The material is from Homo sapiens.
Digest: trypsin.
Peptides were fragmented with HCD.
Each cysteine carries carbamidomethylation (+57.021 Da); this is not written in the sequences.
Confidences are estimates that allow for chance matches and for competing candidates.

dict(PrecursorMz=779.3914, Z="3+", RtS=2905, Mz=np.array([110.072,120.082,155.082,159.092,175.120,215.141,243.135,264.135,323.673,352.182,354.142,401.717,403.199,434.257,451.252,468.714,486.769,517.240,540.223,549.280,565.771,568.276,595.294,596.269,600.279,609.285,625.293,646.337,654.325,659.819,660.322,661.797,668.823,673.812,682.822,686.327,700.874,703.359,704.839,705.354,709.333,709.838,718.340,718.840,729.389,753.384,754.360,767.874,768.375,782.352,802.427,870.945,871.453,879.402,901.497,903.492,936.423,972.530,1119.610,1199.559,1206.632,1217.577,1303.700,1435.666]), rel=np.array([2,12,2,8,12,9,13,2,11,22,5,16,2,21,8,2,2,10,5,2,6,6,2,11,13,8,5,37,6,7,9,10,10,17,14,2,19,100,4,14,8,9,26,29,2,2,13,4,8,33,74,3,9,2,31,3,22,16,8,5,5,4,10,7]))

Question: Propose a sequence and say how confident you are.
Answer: IETDHWPGPPSFAVVGPDMKR, probability 0.99

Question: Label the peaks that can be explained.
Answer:
ion	m/z
immonium H	110.072
immonium F	120.082
int. PG	155.082
immonium W	159.092
y1	175.120
a2	215.141
b2	243.135
y5^2	323.673
y6^2	352.182
int. TDH	354.142
y7^2	401.717
int. PSFA	403.199
y3	434.257
y8^2	451.252
b8^2	468.714
y9^2	486.769
b9^2	517.240
int. TDHW	540.223
y4	549.280
b10^2	565.771
a5	568.276
b5	596.269
b11-H2O^2	600.279
b11^2	609.285
y5	646.337
b12-H2O^2	673.812
b12^2	682.822
y6-NH3	686.327
y13^2	700.874
y6	703.359
b13-H2O^2	709.333
b13-H2O^2 13C	709.838
b13^2	718.340
b13^2 13C	718.840
y14^2	729.389
a6	754.360
b14^2	767.874
b14^2 13C	768.375
b6	782.352
y7	802.427
y16^2	870.945
b7	879.402
y8	901.497
b8	936.423
y9	972.530
y10	1119.610
b11-H2O	1199.559
y11	1206.632
b11	1217.577
y12	1303.700
b13	1435.666

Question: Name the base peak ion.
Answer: For m/z 703.359, the assignment is y6: the last 6 residues (GPDMKR), charge 1+.